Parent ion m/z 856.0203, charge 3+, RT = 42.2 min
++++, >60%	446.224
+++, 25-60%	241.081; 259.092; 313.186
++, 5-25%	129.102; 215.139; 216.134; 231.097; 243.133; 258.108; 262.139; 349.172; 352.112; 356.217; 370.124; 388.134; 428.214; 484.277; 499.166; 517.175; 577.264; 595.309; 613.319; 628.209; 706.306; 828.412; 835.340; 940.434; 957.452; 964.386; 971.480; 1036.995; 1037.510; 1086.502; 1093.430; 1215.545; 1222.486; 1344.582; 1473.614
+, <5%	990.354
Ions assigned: y2 at 262.139; y3 at 349.172; y4 at 446.224; y5 at 577.264; y6 at 706.306; y7 at 835.340; y8 at 964.386; y9 at 1093.430; y10 at 1222.486; b2 at 243.133; b3 at 356.217; b4 at 484.277; b5 at 613.319; b7 at 828.412; b8 at 957.452; b9 at 1086.502; b10 at 1215.545; b11 at 1344.582; b12 at 1473.614; y4-H2O at 428.214; b5-H2O at 595.309; b8-NH3 at 940.434; a2 at 215.139; int. SK at 216.134; int. EE-CO at 231.097; int. EE-H2O at 241.081; int. QE at 258.108; int. EE at 259.092; int. PSK at 313.186; int. EEE-H2O at 370.124; int. EEE at 388.134; int. EEEE at 517.175
Top hit: ELLQESQEEEEEEEEEMPSKD (prob. 99%)
Chemical formula: C103H160N24O50S | Calculated mass: 2565.0436 Da | Error: -1.8 ppm | Intensity explained: 84% | Source protein: Prolyl 3-hydroxylase 3 (P3H3, Q8IVL6) | Species: Homo sapiens | Observed mass: 2565.039 Da

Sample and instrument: Organism: Homo sapiens. The data were collected using HCD fragmentation.